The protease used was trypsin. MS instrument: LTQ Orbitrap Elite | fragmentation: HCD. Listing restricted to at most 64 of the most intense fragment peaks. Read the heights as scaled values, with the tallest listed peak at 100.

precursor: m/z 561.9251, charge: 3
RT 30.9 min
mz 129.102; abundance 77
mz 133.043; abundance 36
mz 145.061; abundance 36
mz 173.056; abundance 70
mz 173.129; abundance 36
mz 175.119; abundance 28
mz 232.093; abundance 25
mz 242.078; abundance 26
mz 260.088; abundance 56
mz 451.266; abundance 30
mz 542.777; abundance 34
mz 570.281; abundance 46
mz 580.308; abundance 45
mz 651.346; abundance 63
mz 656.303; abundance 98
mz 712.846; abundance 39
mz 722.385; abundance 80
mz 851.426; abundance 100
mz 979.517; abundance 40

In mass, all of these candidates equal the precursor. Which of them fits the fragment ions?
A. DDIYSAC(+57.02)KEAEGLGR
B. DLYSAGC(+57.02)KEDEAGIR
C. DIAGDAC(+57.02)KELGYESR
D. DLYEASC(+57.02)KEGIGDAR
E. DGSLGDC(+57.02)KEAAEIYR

It's E: DGSLGDC(+57.02)KEAAEIYR.

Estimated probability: 99%
Labelled peaks:
C(cam) immonium: 133.043
a2: 145.061
b2: 173.056
y1: 175.119
a3: 232.093
b3-H2O: 242.078
b3: 260.088
y3: 451.266
y9^2: 570.281
y4: 580.308
y5: 651.346
y11^2: 656.303
y12^2: 712.846
y6: 722.385
y7: 851.426
y8: 979.517